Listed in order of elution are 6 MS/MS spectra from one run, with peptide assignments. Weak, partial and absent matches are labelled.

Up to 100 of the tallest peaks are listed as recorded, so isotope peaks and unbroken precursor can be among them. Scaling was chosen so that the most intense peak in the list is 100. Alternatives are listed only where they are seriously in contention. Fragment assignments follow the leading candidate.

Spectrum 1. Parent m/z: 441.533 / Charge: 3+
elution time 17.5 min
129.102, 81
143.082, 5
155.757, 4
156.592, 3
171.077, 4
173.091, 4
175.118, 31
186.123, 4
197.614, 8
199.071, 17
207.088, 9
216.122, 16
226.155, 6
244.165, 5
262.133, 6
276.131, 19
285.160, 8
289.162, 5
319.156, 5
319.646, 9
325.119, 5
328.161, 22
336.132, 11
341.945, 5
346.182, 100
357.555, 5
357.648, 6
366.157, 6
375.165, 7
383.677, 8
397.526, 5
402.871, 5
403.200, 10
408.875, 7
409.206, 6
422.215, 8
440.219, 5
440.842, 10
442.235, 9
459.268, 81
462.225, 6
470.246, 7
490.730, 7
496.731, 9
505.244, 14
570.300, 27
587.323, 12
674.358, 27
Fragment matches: 175.118 (y1 +R), 289.162 (y2 +N), 346.182 (y3 +G), 459.268 (y4 +L), 587.323 (y5 +Q), 674.358 (y6 +S), 325.119 (b5^2), 570.300 (y5-NH3), 462.225 (y8-NH3^2), 505.244 (y9-H3PO4^2), 285.160 (b3-H3PO4), 143.082 (b3-H3PO4^2), 422.215 (b4-H3PO4), 276.131 (b5-H3PO4^2), 319.646 (b6-H3PO4^2), 383.677 (b7-H3PO4^2), 408.875 (precursor-H3PO4^3), 409.206 (precursor-H3PO4^3 iso1)
Match: SKS[Phospho]HESQLGNR
Match confidence: highly likely, 95%
Monoisotopic mass: 1321.5776 Da | Cleavages seen: 6 of 10 | Order not shown by the fragments: S1-E5

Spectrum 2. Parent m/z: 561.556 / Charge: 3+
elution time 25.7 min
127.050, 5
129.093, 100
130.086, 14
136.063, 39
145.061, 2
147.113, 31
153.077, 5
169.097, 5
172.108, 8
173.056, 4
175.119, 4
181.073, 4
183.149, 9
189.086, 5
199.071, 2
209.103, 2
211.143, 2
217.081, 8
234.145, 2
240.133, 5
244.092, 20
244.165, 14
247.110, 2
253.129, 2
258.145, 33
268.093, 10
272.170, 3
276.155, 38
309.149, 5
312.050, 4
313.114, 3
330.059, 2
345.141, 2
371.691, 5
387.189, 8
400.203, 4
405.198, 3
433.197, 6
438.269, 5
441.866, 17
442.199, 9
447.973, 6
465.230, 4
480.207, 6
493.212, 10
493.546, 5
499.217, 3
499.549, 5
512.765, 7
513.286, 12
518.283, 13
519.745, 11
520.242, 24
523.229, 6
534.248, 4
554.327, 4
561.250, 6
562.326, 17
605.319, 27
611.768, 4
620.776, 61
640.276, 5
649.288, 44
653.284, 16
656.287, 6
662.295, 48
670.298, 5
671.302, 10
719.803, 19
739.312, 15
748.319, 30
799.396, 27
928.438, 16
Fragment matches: 147.113 (y1 +K), 276.155 (y2 +E), 405.198 (y3 +E), 518.283 (y4 +L), 605.319 (y5 +S), 371.691 (y6^2 +H), 799.396 (y7 +G), 400.203 (y7^2), 928.438 (y8 +E), 244.092 (b3 +AGD), 345.141 (b4 +T), 130.086 (y1-NH3), 258.145 (y2-H2O), 387.189 (y3-H2O), 519.745 (y9-H2O^2), 520.242 (y9-NH3^2), 620.776 (y11-H3PO4^2), 671.302 (y12-H3PO4^2), 145.061 (int. GD-CO), 173.056 (int. GD), 189.086 (int. DT-CO), 199.071 (int. DT-H2O), 217.081 (int. DT)
Match: AGDTS[Phospho]DQEGHSLEEK
Match confidence: almost certain, 99%
Monoisotopic mass: 1681.6469 Da | Cleavages seen: 10 of 14 | Order not shown by the fragments: A1-D3, S5-Q7

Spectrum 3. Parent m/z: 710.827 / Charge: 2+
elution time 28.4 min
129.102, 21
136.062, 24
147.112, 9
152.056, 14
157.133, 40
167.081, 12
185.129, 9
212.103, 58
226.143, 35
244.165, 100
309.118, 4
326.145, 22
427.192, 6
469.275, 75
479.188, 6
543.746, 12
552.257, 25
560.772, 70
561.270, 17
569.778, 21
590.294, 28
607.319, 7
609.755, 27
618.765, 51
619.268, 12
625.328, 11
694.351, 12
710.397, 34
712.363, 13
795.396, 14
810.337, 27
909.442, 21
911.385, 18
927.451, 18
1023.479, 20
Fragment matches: 147.112 (y1 +K), 244.165 (y2 +P), 469.275 (y4 +PQ), 810.337 (y7 +SSS[Phospho]), 911.385 (y8 +T), 618.765 (y11^2 +PNN), 185.129 (b2 +AL), 129.102 (y1-H2O), 625.328 (y6-H3PO4), 927.451 (y9-H3PO4), 569.778 (y11-H3PO4^2), 609.755 (y11-H2O^2), 157.133 (a2), 212.103 (int. PN), 326.145 (int. PNN), 427.192 (int. PNNT), 619.268 (y11^2 iso1)
Match: ALPNNTSSS[Phospho]PQPK
Match confidence: more likely than not, 75%
Alternatives: ALPNNTSS[Phospho]SPQPK (less likely, 15%)
Same sequence; the site is what is uncertain.

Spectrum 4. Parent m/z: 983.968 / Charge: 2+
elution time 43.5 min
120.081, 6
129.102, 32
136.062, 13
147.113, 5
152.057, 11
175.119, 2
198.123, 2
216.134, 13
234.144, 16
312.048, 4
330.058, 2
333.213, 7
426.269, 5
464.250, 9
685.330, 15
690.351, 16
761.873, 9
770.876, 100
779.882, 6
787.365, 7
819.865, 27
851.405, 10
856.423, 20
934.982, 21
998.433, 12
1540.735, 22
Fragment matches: 147.113 (y1 +K), 234.144 (y2 +S), 333.213 (y3 +V), 464.250 (y4 +M), 690.351 (y6 +PE), 819.865 (y14^2), 426.269 (b4), 129.102 (y1-H2O), 216.134 (y2-H2O), 856.423 (y8-H3PO4), 1540.735 (y14-H3PO4), 770.876 (y14-H3PO4^2), 934.982 (precursor-H3PO4^2), 685.330 (int. PPFQTN), 120.081 (Imm-F)
Match: LSKPPFQTNPS[Phospho]PEMVSK
Match confidence: highly likely, 95%
Monoisotopic mass: 1965.9271 Da | Cleavages seen: 7 of 16 | Order not shown by the fragments: L1-K3, P5-S11, P12-E13

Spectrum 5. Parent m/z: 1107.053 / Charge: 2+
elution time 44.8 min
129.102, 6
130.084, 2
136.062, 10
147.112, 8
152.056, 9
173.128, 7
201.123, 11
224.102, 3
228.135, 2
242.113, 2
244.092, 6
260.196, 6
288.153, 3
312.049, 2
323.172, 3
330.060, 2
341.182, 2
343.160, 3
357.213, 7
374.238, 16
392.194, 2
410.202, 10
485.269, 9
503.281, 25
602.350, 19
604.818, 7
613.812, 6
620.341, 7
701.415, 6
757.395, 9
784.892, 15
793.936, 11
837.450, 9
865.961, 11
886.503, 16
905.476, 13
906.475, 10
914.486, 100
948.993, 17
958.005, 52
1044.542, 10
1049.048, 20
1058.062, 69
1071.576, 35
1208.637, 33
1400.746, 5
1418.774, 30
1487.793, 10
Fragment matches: 147.112 (y1 +K), 260.196 (y2 +L), 374.238 (y3 +N), 503.281 (y4 +E), 602.350 (y5 +V), 701.415 (y6 +V), 886.503 (y8 +GQ), 1071.576 (y10 +GQ), 1208.637 (y11 +H), 604.818 (y11^2), 1418.774 (y13 +PI), 201.123 (b2 +TV), 288.153 (b3 +S), 129.102 (y1-H2O), 130.084 (y1-NH3), 357.213 (y3-NH3), 485.269 (y4-H2O), 1400.746 (y13-H2O), 1487.793 (y14-H3PO4), 793.936 (y15-H3PO4^2), 837.450 (y16-H3PO4^2), 865.961 (y17-H3PO4^2), 914.486 (y18-H3PO4^2), 958.005 (y19-H3PO4^2), 1044.542 (b11-H3PO4), 757.395 (b16-H3PO4^2), 173.128 (a2), 1058.062 (precursor-H3PO4^2), 224.102 (int. SPG-H2O), 228.135 (int. QV), 242.113 (int. SPG), 244.092 (int. EN), 341.182 (int. VSPG), 343.160 (int. VEN)
Match: TVSPGSVS[Phospho]PIHGQGQVVENLK
Match confidence: almost certain, 98%
Monoisotopic mass: 2212.0889 Da | Cleavages seen: 12 of 20 | Order not shown by the fragments: T1-V2, P4-S8, P9-I10, G12-Q13, G14-Q15

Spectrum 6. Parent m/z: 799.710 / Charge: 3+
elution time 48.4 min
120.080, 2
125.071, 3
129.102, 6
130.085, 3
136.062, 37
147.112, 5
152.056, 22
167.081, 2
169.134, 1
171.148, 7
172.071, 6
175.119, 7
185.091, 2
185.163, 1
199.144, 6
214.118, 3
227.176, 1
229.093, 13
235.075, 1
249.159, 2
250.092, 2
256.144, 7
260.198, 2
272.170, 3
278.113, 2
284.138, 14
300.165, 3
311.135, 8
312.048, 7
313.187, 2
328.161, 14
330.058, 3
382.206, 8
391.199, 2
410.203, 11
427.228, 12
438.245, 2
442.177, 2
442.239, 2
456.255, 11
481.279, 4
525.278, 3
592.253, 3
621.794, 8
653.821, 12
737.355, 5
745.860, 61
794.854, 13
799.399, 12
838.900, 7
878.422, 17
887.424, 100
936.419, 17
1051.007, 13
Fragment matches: 175.119 (y1 +R), 456.255 (y4 +PPS), 442.239 (y8^2), 794.854 (y14^2), 936.419 (y16^2 +PW), 199.144 (b2 +VV), 313.187 (b3 +N), 427.228 (b5 +GG), 438.245 (y4-H2O), 525.278 (y10-H3PO4^2), 653.821 (y12-H3PO4^2), 745.860 (y14-H3PO4^2), 838.900 (y15-H3PO4^2), 887.424 (y16-H3PO4^2), 1051.007 (y20-H3PO4^2), 410.203 (b5-NH3), 171.148 (a2), 167.081 (int. PS-H2O), 172.071 (int. NG), 185.091 (int. PS), 214.118 (int. VN), 229.093 (int. NGG), 256.144 (int. PW-CO), 284.138 (int. PW), 328.161 (int. VNGG), 442.177 (int. PSPC[Carbamidomethyl])
Match: VVNGGVPWPSPC[Carbamidomethyl]PS[Phospho]PSSRPPSR
Match confidence: highly likely, 90%
Monoisotopic mass: 2396.1097 Da | Cleavages seen: 8 of 21 | Order not shown by the fragments: P7-W8, P9-S14, P15-R18, P19-S21

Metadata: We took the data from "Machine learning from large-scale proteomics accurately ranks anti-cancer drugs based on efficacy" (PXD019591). Material from Homo sapiens was analysed. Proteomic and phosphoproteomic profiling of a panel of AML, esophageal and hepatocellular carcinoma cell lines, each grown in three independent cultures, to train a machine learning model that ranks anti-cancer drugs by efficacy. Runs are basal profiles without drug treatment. Conditions of this sample: material: cancer cell line. Peptides were generated by digestion with trypsin. Instrument | Q Exactive Plus.